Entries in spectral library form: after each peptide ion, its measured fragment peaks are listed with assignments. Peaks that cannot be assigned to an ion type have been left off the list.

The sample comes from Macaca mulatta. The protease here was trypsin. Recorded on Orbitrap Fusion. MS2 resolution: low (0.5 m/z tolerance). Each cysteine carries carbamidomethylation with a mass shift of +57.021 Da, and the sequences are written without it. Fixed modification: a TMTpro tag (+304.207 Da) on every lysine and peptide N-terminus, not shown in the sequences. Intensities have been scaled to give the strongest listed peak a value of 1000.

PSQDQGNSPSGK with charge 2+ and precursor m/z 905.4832
productMz = 692.4 | ab = 853 | annotation = y4+
productMz = 732.4 | ab = 1000 | annotation = b4+
productMz = 733.3 | ab = 363 | annotation = b4+ iso1
productMz = 779.6 | ab = 532 | annotation = y5+
productMz = 860.4 | ab = 134 | annotation = b5+
productMz = 896.5 | ab = 494 | annotation = precursor-H2O++
productMz = 1031.5 | ab = 279 | annotation = b7+
productMz = 1061.6 | ab = 612 | annotation = y8-NH3+
productMz = 1078.5 | ab = 620 | annotation = y8+
productMz = 1118.5 | ab = 444 | annotation = b8+
productMz = 1119.6 | ab = 190 | annotation = b8+ iso1
productMz = 1193.6 | ab = 211 | annotation = y9+
Probability: 99%

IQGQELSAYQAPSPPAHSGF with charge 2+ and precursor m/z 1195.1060
productMz = 418.4 | ab = 107 | annotation = b1+
productMz = 712.3 | ab = 1000 | annotation = y7+
productMz = 731.4 | ab = 144 | annotation = b4+
productMz = 860.4 | ab = 250 | annotation = b5+
productMz = 878.3 | ab = 127 | annotation = y9-H2O+
productMz = 896.4 | ab = 796 | annotation = y9+
productMz = 897.3 | ab = 299 | annotation = y9+ iso1
productMz = 967.4 | ab = 391 | annotation = y10+
productMz = 968.4 | ab = 181 | annotation = y10+ iso1
productMz = 973.5 | ab = 212 | annotation = b6+
productMz = 974.5 | ab = 144 | annotation = b6+ iso1
productMz = 1040.5 | ab = 269 | annotation = b17++
productMz = 1060.6 | ab = 307 | annotation = b7+
productMz = 1113.5 | ab = 118 | annotation = b8-H2O+
productMz = 1131.5 | ab = 255 | annotation = b8+
productMz = 1132.5 | ab = 124 | annotation = b8+ iso1
productMz = 1258.5 | ab = 197 | annotation = y12+
productMz = 1259.5 | ab = 114 | annotation = y12+ iso1
productMz = 1294.7 | ab = 267 | annotation = b9+
productMz = 1295.6 | ab = 152 | annotation = b9+ iso1
productMz = 1416.5 | ab = 172 | annotation = y14+
productMz = 1422.7 | ab = 497 | annotation = b10+
productMz = 1423.8 | ab = 434 | annotation = b10+ iso1
productMz = 1493.7 | ab = 959 | annotation = b11+
productMz = 1494.7 | ab = 760 | annotation = b11+ iso1
productMz = 1677.8 | ab = 441 | annotation = b13+
productMz = 1678.8 | ab = 480 | annotation = b13+ iso1
productMz = 1954.8 | ab = 141 | annotation = y19-NH3+
Probability: 99%

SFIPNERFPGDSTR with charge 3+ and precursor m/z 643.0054
productMz = 363.2 | ab = 416 | annotation = y3+
productMz = 468.2 | ab = 128 | annotation = y8++
productMz = 539.3 | ab = 144 | annotation = b2+
productMz = 574.8 | ab = 153 | annotation = b7++
productMz = 624.4 | ab = 47 | annotation = a3+
productMz = 632.3 | ab = 169 | annotation = y6+
productMz = 633.3 | ab = 54 | annotation = y6+ iso1
productMz = 637.0 | ab = 86 | annotation = precursor-H2O+++
productMz = 652.4 | ab = 258 | annotation = b3+
productMz = 653.4 | ab = 63 | annotation = b3+ iso1
productMz = 768.4 | ab = 32 | annotation = y13++
productMz = 779.4 | ab = 131 | annotation = y7+
productMz = 782.9 | ab = 1000 | annotation = b11++
productMz = 826.5 | ab = 36 | annotation = b12++
productMz = 863.4 | ab = 35 | annotation = b5+
productMz = 877.0 | ab = 141 | annotation = b13++
productMz = 918.5 | ab = 40 | annotation = y8-NH3+
productMz = 992.5 | ab = 80 | annotation = b6+
Probability: 99%

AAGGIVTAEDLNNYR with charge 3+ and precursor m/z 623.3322
productMz = 338.1 | ab = 298 | annotation = y2+
productMz = 428.7 | ab = 388 | annotation = b7-H2O++
productMz = 437.8 | ab = 339 | annotation = b7++
productMz = 452.2 | ab = 205 | annotation = y3+
productMz = 464.2 | ab = 1000 | annotation = b8-H2O++
productMz = 473.3 | ab = 181 | annotation = b8++
productMz = 537.8 | ab = 333 | annotation = b9++
productMz = 548.8 | ab = 144 | annotation = y9++
productMz = 561.3 | ab = 95 | annotation = b4+
productMz = 566.3 | ab = 489 | annotation = y4+
productMz = 567.3 | ab = 147 | annotation = y4+ iso1
productMz = 595.3 | ab = 250 | annotation = b10++
productMz = 597.8 | ab = 146 | annotation = y10++
productMz = 617.3 | ab = 111 | annotation = precursor-H2O+++
productMz = 651.8 | ab = 308 | annotation = b11++
productMz = 674.4 | ab = 671 | annotation = b5+
productMz = 675.3 | ab = 145 | annotation = b5+ iso1
productMz = 679.3 | ab = 182 | annotation = y5+
productMz = 680.3 | ab = 66 | annotation = y5+ iso1
productMz = 708.8 | ab = 71 | annotation = b12++
productMz = 757.0 | ab = 68 | annotation = b13-H2O++
productMz = 765.9 | ab = 479 | annotation = b13++
productMz = 773.4 | ab = 522 | annotation = b6+
productMz = 774.4 | ab = 152 | annotation = b6+ iso1
productMz = 777.3 | ab = 95 | annotation = y6-NH3+
productMz = 794.3 | ab = 388 | annotation = y6+
productMz = 795.3 | ab = 141 | annotation = y6+ iso1
productMz = 847.4 | ab = 435 | annotation = b14++
productMz = 874.4 | ab = 105 | annotation = b7+
productMz = 906.4 | ab = 89 | annotation = y7-NH3+
productMz = 923.4 | ab = 543 | annotation = y7+
productMz = 924.4 | ab = 214 | annotation = y7+ iso1
productMz = 977.4 | ab = 83 | annotation = y8-NH3+
productMz = 994.4 | ab = 158 | annotation = y8+
productMz = 995.4 | ab = 67 | annotation = y8+ iso1
productMz = 1078.4 | ab = 94 | annotation = y9-NH3+
productMz = 1095.4 | ab = 130 | annotation = y9+
productMz = 1096.5 | ab = 81 | annotation = y9+ iso1
Probability: 99%